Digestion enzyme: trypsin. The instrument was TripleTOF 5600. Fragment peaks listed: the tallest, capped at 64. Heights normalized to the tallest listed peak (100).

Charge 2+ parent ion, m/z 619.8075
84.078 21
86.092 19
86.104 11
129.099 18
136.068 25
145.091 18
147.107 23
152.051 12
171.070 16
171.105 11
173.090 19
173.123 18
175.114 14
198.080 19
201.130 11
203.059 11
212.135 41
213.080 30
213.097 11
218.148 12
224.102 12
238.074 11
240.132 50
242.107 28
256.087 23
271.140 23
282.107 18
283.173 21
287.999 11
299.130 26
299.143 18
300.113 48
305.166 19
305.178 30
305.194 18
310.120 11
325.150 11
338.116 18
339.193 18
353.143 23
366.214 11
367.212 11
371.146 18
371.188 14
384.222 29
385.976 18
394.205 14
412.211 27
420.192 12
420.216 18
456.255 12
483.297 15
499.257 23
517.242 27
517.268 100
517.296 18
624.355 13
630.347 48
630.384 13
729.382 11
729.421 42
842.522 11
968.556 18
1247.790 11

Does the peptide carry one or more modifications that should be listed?
Yes, phosphorylation on S3.

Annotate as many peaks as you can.
218.15 = y2 +AK; 305.18 = y3 +S; 420.22 = y4 +D; 517.27 = y5 +P; 630.35 = y6 +L; 729.42 = y7 +V; 173.09 = b2 +TA; 499.26 = y5-H2O; 968.56 = y10-H3PO4; 299.13 = b4-H3PO4

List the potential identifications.
TAS[Phospho]GIVLPDSAK, 0.98

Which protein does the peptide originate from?
Co-chaperonin GroES (groES, P28599), residues 20 to 31.

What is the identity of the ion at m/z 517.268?
m/z 517.268, ion y5, the last 5 residues (PDSAK), charge 1+.